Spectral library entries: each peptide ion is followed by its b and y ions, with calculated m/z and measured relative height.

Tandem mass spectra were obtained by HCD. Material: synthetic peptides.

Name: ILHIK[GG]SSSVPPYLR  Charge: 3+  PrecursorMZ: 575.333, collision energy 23
#1 227.1754 = 3 (b2)
#2 323.1896 = 94 (y5(2+))
#3 364.2343 = 4 (b3)
#4 372.7238 = 2 (y6(2+))
#5 403.7478 = 1 (b6(2+))
#6 447.2638 = 4 (b7(2+))
#7 477.3184 = 3 (b4)
#8 490.7798 = 5 (b8(2+))
#9 540.3140 = 37 (b9(2+))
#10 548.3191 = 17 (y4)
#11 588.8404 = 4 (b10(2+))
#12 624.3408 = 2 (y10(2+))
#13 645.3719 = 100 (y5)
#14 680.8828 = 1 (y11(2+))
#15 719.4563 = 2 (b5)
#16 744.4403 = 3 (y6)
#17 749.4122 = 4 (y12(2+))
#18 831.4723 = 3 (y7)
#19 893.5203 = 3 (b7)
#20 918.5043 = 1 (y8)
#21 980.5524 = 4 (b8)
#22 1079.6207 = 31 (b9)

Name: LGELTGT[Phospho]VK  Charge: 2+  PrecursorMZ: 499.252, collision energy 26
#1 147.1128 = 10 (y1)
#2 171.1128 = 60 (b2)
#3 246.1812 = 12 (y2)
#4 293.1358 = 8 (y5(2+))
#5 300.1554 = 87 (b3)
#6 349.6779 = 1 (y6(2+))
#7 413.2395 = 16 (b4)
#8 427.1952 = 3 (y3)
#9 484.2167 = 28 (y4)
#10 514.2871 = 5 (b5)
#11 585.2643 = 80 (y5)
#12 698.3484 = 58 (y6)
#13 827.3911 = 25 (y7)
#14 884.4125 = 100 (y8)

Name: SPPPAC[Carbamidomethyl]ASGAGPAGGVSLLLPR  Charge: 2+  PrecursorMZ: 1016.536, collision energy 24
#1 185.0921 = 8 (b2)
#2 272.1717 = 10 (y2)
#3 282.1448 = 3 (b3)
#4 385.2558 = 4 (y3)
#5 450.2347 = 2 (b5)
#6 610.2654 = 3 (b6)
#7 681.3025 = 3 (b7)
#8 698.4559 = 3 (y6)
#9 768.3345 = 3 (b8)
#10 896.3931 = 5 (b10)
#11 911.5673 = 3 (y9)
#12 924.4935 = 100 (y20(2+))
#13 953.4146 = 3 (b11)
#14 973.0198 = 13 (y21(2+))
#15 1079.6571 = 4 (y11)
#16 1121.5044 = 2 (b13)
#17 1136.6786 = 8 (y12)
#18 1207.7157 = 2 (y13)
#19 1264.7372 = 4 (y14)
#20 1334.6157 = 2 (b16)
#21 1351.7692 = 5 (y15)
#22 1422.8064 = 4 (y16)
#23 1582.8370 = 3 (y17)
#24 1647.8159 = 2 (b19)
#25 1750.9269 = 6 (y19)
#26 1760.9000 = 5 (b20)
#27 1847.9796 = 11 (y20)

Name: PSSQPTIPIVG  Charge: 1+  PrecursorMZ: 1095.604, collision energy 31
#1 185.0921 = 9 (b2)
#2 272.1241 = 5 (b3)
#3 385.2445 = 35 (y4)
#4 400.1827 = 100 (b4)
#5 497.2354 = 9 (b5)
#6 498.3286 = 4 (y5)
#7 598.2831 = 34 (b6)
#8 696.4291 = 15 (y7)
#9 711.3672 = 59 (b7)
#10 808.4199 = 4 (b8)
#11 921.5040 = 4 (b9)
#12 1020.5724 = 4 (b10)

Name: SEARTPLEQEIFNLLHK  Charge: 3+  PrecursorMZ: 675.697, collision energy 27
#1 147.1128 = 12 (y1)
#2 217.0819 = 18 (b2)
#3 284.1717 = 26 (y2)
#4 321.6639 = 7 (b6(2+))
#5 378.2060 = 7 (b7(2+))
#6 386.2292 = 12 (y6(2+))
#7 397.2558 = 11 (y3)
#8 442.7713 = 9 (y7(2+))
#9 444.2201 = 5 (b4)
#10 506.7565 = 39 (b9(2+))
#11 510.3398 = 8 (y4)
#12 545.2678 = 13 (b5)
#13 571.2778 = 71 (b10(2+))
#14 624.3828 = 26 (y5)
#15 627.8199 = 18 (b11(2+))
#16 635.8431 = 7 (y10(2+))
#17 701.3541 = 7 (b12(2+))
#18 740.9116 = 4 (y12(2+))
#19 755.4046 = 41 (b7)
#20 758.3755 = 8 (b13(2+))
#21 771.4512 = 100 (y6)
#22 814.9175 = 15 (b14(2+))
#23 869.4860 = 2 (y14(2+))
#24 871.4596 = 3 (b15(2+))
#25 905.0045 = 14 (y15(2+))
#26 939.9891 = 15 (b16(2+))
#27 1012.5058 = 15 (b9)
#28 1013.5778 = 34 (y8)
#29 1141.5483 = 39 (b10)
#30 1254.6324 = 7 (b11)
#31 1270.6790 = 3 (y10)

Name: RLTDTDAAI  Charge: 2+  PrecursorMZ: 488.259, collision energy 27
#1 132.1019 = 49 (y1)
#2 203.1390 = 23 (y2)
#3 351.6745 = 6 (b6(2+))
#4 371.2401 = 1 (b3)
#5 387.1931 = 8 (b7(2+))
#6 422.7116 = 2 (b8(2+))
#7 486.2671 = 7 (b4)
#8 587.3148 = 4 (b5)
#9 702.3417 = 67 (b6)
#10 773.3788 = 100 (b7)
#11 844.4159 = 98 (b8)

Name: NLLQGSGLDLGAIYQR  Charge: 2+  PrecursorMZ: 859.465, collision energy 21
#1 175.1190 = 16 (y1)
#2 228.1343 = 73 (b2)
#3 303.1775 = 23 (y2)
#4 341.2183 = 100 (b3)
#5 466.2408 = 85 (y3)
#6 469.2769 = 40 (b4)
#7 526.2984 = 15 (b5)
#8 579.3250 = 32 (y4)
#9 613.3304 = 18 (b6)
#10 625.3304 = 2 (y12(2+))
#11 650.3621 = 15 (y5)
#12 670.3519 = 6 (b7)
#13 689.3597 = 51 (y13(2+))
#14 707.3835 = 56 (y6)
#15 745.9017 = 94 (y14(2+))
#16 783.4359 = 16 (b8)
#17 802.4437 = 6 (y15(2+))
#18 820.4676 = 25 (y7)
#19 898.4629 = 12 (b9)
#20 935.4945 = 37 (y8)
#21 1011.5469 = 14 (b10)
#22 1048.5786 = 11 (y9)
#23 1068.5684 = 3 (b11)
#24 1105.6000 = 33 (y10)
#25 1139.6055 = 10 (b12)
#26 1192.6321 = 19 (y11)
#27 1249.6536 = 73 (y12)
#28 1252.6896 = 16 (b13)
#29 1377.7122 = 45 (y13)
#30 1415.7529 = 4 (b14)
#31 1490.7961 = 10 (y14)
#32 1543.8115 = 3 (b15)

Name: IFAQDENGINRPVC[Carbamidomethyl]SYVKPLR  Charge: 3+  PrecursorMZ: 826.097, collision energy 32
#1 175.1190 = 8 (y1)
#2 261.1598 = 42 (b2)
#3 332.1969 = 9 (b3)
#4 385.2558 = 7 (y3)
#5 511.7762 = 1 (y8(2+))
#6 513.3508 = 4 (y4)
#7 575.2824 = 3 (b5)
#8 609.8368 = 3 (y10(2+))
#9 612.4191 = 4 (y5)
#10 687.8874 = 4 (y11(2+))
#11 744.9088 = 17 (y12(2+))
#12 775.4825 = 3 (y6)
#13 801.4509 = 7 (y13(2+))
#14 829.9616 = 22 (y14(2+))
#15 862.5145 = 4 (y7)
#16 875.3893 = 1 (b8)
#17 886.9830 = 32 (y15(2+))
#18 951.5043 = 37 (y16(2+))
#19 1009.0178 = 68 (y17(2+))
#20 1022.5452 = 7 (y8)
#21 1073.0471 = 36 (y18(2+))
#22 1108.5657 = 100 (y19(2+))
#23 1182.0999 = 20 (y20(2+))
#24 1218.6664 = 8 (y10)
#25 1258.6174 = 1 (b11)